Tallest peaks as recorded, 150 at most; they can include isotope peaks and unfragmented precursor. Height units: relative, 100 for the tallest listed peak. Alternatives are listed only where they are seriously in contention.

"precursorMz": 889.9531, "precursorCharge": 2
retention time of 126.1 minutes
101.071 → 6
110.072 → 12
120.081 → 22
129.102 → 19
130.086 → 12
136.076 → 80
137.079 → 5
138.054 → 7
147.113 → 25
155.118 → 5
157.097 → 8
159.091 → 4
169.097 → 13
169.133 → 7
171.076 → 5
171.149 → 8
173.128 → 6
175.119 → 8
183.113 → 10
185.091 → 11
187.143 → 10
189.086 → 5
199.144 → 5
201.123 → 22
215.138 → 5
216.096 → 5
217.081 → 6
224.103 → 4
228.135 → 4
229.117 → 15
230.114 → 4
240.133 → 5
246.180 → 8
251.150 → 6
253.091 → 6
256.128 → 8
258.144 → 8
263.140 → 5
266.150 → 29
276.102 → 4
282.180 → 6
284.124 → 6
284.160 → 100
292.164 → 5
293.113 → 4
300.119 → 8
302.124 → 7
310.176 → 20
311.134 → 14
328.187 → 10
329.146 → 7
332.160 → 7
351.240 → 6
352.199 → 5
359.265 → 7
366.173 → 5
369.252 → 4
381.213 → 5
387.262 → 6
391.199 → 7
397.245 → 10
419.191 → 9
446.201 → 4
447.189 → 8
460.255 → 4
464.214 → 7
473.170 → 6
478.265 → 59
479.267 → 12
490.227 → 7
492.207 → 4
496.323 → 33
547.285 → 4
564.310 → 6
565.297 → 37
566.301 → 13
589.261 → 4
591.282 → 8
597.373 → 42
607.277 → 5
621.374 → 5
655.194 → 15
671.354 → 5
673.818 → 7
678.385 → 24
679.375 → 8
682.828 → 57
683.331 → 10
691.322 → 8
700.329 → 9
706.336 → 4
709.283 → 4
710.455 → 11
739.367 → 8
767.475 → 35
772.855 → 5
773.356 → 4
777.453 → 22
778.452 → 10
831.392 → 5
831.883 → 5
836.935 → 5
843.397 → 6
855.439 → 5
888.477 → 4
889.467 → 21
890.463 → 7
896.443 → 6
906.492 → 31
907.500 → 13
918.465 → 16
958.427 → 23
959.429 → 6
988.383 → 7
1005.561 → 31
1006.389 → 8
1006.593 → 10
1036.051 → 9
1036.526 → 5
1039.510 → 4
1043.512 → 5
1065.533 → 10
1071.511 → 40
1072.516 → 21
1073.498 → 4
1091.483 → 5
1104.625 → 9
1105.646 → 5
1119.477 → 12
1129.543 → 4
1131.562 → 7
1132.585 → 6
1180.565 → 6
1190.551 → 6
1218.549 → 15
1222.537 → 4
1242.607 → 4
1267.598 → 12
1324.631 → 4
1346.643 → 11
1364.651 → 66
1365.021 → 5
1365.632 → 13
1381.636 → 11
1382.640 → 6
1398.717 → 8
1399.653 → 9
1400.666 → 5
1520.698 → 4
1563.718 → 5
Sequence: LSTLPSDFC(triox)GLTHLVK (0.90)
PTMs: trioxidation on C9
Elemental formula: C78H127N19O26S
Precursor mass error: -0.2 ppm
Matched intensity: 34%
Bonds covered: 14 of 15
Neutral mass: 1777.892 Da
Stretches of unproven order: L1-S2
Fragment assignments:
- immonium H, 110.072
- immonium F, 120.081
- y1-H2O+, 129.102
- y1-NH3+, 130.086
- y1+, 147.113
- a2+, 173.128
- b2-H2O+, 183.113
- b2+, 201.123
- y2+, 246.180
- b3-H2O+, 284.160
- int(PSD), 300.119
- int(LTH), 352.199
- y3+, 359.265
- b4-H2O+, 397.245
- int(PSDF), 447.189
- y4+, 496.323
- y5+, 597.373
- y12-H2O++, 673.818
- y12++, 682.828
- y12++ M+1, 683.331
- y6+, 710.455
- y13++, 739.367
- y7+, 767.475
- y8+, 918.465
- y9+, 1065.533
- y10+, 1180.565
- y11+, 1267.598
- y12-H2O+, 1346.643
- y12+, 1364.651

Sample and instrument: Species sampled: Mus musculus. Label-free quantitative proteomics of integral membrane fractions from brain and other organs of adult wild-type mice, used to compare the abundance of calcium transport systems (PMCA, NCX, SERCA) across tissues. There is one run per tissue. Sample conditions: genotype: wild type; material: bladder; extract: integral membrane fraction (carbonate-extracted); time: adult. The peptides come from proteins digested with trypsin.